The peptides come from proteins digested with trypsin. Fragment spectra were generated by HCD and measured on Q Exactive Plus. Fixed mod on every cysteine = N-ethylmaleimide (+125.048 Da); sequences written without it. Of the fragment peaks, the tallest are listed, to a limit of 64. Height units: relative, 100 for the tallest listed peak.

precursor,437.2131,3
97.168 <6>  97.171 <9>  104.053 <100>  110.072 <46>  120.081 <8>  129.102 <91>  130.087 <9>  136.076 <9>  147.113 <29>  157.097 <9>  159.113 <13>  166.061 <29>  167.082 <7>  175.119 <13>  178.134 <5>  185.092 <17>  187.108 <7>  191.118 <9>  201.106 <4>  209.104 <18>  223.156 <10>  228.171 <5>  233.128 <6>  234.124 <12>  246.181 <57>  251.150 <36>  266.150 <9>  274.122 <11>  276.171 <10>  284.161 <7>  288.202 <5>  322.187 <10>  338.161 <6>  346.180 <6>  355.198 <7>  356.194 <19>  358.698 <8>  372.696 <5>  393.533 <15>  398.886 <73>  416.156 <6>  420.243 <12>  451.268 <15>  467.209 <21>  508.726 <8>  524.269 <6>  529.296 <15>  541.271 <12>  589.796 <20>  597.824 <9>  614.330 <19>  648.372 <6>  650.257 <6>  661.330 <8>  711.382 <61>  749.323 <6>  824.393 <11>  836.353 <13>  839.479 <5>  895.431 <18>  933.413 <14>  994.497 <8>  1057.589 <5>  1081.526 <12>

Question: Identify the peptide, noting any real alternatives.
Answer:
1. MPSVAYHYDVK | almost certain, 99%

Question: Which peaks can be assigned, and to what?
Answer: y(1) = 147.113, y(2) = 246.181, y(4) = 524.269, y(5) = 661.330, y(6) = 824.393, y(7) = 895.431, y(8) = 994.497, y(9) = 1081.526, y(9)++ = 541.271, y(10)++ = 589.796, y(10)+++ = 393.533, y(1)-H2O = 129.102, y(1)-NH3 = 130.087, y(2)-H2O = 228.171, a(2) = 201.106, internal-PSV-H2O = 266.150, internal-PSV = 284.161, internal-PSVA = 355.198, internal-HYD = 416.156, immonium M = 104.053, immonium H = 110.072, immonium Y = 136.076